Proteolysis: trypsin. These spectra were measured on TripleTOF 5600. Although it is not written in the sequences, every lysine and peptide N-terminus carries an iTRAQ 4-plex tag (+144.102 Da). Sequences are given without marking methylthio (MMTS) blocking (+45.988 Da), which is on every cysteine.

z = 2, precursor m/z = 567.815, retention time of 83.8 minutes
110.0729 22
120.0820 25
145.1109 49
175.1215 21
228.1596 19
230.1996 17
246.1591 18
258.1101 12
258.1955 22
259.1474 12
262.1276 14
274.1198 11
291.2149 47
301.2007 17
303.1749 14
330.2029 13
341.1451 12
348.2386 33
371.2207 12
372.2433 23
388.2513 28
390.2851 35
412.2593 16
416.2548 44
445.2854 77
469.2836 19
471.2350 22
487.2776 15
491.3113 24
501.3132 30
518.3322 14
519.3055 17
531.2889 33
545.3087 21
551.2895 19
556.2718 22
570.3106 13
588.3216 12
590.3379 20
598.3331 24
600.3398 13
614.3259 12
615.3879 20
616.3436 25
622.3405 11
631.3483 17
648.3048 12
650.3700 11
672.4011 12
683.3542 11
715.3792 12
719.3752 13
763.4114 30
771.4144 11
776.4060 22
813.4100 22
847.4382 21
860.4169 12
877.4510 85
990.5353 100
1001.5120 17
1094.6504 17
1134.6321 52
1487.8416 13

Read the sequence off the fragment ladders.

The precursor has m/z 567.815 and charge 2+, which gives a neutral mass of 1133.615 Da.

Take water plus a proton (19.018) as the start and read the y series from the C-terminus:
y1 175.1215: +156.1037 = R
y ion 416.2548: +241.1333 = a gap that may be L/I + Q (this step gives no order)
y ion 545.3087: +129.0539 = E
y ion 616.3436: +71.0349 = A
y ion 763.4114: +147.0678 = F
y ion 877.4510: +114.0396 = N
Step from the last y ion to MH+: 257.17 = L/I with the terminal +144.10

Reading from the N-terminal end, the b series starts at a proton (1.007):
b1 258.1955: +257.1882 = L/I with the terminal +144.10
b2 372.2433: +114.0478 = N
b3 519.3055: +147.0622 = F
b4 590.3379: +71.0324 = A
b5 719.3752: +129.0373 = E
b6 776.4060: +57.0308 = G
b7 847.4382: +71.0322 = A
MH+ minus water minus the last b ion: 269.17 = a gap that may be L/I + R (this step gives no order)

Across the two ladders, b 847.4382 to the complement of y 175.1215: 113.07 = L/I

With a calculated mass of 1133.631 Da, LNFAEGALR is the matched peptide. Telling L from I takes more than these masses.

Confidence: very strong
Fragment ions:
175.1215 → y(1)
416.2548 → y(4)
545.3087 → y(5)
616.3436 → y(6)
763.4114 → y(7)
877.4510 → y(8)
258.1955 → b(1)
372.2433 → b(2)
519.3055 → b(3)
590.3379 → b(4)
719.3752 → b(5)
776.4060 → b(6)
847.4382 → b(7)
598.3331 → y(6)-H2O
860.4169 → y(8)-NH3
230.1996 → a(1)
491.3113 → a(3)
258.1101 → int. AEG
120.0820 → imm. F
145.1109 → whole tag